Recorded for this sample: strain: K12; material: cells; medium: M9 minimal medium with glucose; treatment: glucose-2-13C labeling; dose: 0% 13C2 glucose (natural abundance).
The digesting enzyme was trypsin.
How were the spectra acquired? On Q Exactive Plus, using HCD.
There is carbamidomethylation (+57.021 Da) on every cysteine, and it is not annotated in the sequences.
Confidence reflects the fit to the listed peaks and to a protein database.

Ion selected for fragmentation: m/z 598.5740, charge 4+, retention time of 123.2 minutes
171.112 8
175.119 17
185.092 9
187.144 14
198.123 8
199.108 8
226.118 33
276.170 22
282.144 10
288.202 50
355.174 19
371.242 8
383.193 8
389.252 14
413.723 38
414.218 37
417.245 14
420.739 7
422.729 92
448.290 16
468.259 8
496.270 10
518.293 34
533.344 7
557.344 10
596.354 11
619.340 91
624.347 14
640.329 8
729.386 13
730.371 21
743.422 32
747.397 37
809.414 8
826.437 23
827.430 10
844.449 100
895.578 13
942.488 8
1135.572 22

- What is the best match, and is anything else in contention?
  {"FKLPAWPTTTIGSFPQTTEIR": "near certain, 99%"}

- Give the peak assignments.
  y7 = 844.449; y7^2 = 422.729; y5 = 619.340; y2 = 288.202; y7-H2O^2 = 413.723; y7-NH3^2 = 414.218; y6 = 747.397; y4 = 518.293; internal PQ = 226.118; b6 = 743.422; y7-H2O = 826.437; b2 = 276.170; y10 = 1135.572; y6-NH3 = 730.371; internal PAW = 355.174; y1 = 175.119; y3 = 417.245; b3 = 389.252; y6-H2O = 729.386; y7-NH3 = 827.430; b5 = 557.344; internal LPAW = 468.259; internal PT = 199.108; b3-H2O = 371.242; internal IG = 171.112; internal PQ-CO = 198.123; b7^2 = 420.739

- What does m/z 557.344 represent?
  You are looking at b5 at m/z 557.344, which corresponds to the first 5 residues (FKLPA), charge 1+.

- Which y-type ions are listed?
  y1, y2, y3, y4, y5, y6, y7 and y10.

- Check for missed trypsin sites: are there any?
  The count is 1, after K2.

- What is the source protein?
  5-methyltetrahydropteroyltriglutamate--homocysteine methyltransferase (metE, Q8X8L5, Escherichia coli), residues 421 to 441.